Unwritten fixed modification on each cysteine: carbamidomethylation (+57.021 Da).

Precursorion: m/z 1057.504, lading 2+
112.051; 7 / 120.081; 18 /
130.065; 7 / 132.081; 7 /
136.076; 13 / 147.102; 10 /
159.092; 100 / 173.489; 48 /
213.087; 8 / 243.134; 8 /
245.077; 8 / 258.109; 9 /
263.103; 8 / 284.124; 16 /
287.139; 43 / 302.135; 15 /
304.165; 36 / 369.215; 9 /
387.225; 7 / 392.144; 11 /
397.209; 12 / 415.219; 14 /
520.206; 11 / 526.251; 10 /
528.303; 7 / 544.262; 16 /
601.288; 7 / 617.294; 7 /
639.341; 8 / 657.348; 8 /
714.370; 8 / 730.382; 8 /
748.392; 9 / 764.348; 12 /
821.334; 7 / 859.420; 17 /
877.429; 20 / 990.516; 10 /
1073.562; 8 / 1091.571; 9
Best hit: ETAIELGYLTAEQFDEWV
P(correct): 99%
Modifications: none | Elemental formula: C97H140N20O33 | Share of listed intensity explained: 68% | Bonds covered: 9 of 17 | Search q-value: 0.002 | Source protein: Fumarate hydratase, mitochondrial (FH, P07954) | Protein positions: 484-501 | Organism: Homo sapiens | Cleavage: one end was not made by the enzyme
Explained peaks:
| m/z | ion |
|---|---|
| 159.092 | imm(W) |
| 304.165 | y2 |
| 877.429 | b8 |
| 120.081 | imm(F) |
| 859.420 | b8-H2O |
| 284.124 | b3-H2O |
| 544.262 | b5 |
| 302.135 | b3 |
| 415.219 | b4 |
| 136.076 | imm(Y) |
| 397.209 | b4-H2O |
| 520.206 | int(EQFD) |
| 392.144 | int(FDE) |
| 990.516 | b9 |
| 526.251 | b5-H2O |
| 1091.571 | b10 |
| 258.109 | int(EQ) |
| 263.103 | int(FD) |
| 657.348 | b6 |
| 714.370 | b7 |
| 639.341 | b6-H2O |
| 1073.562 | b10-H2O |
| 243.134 | int(IE) |
| 245.077 | int(DE) |
| 213.087 | b2-H2O |
| 387.225 | a4 |

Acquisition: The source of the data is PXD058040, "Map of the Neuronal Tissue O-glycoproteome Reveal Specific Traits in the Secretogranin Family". The sample analysed here came from Homo sapiens. Proteins were proteolysed with trypsin. MS/MS on Orbitrap Fusion, fragmentation by HCD.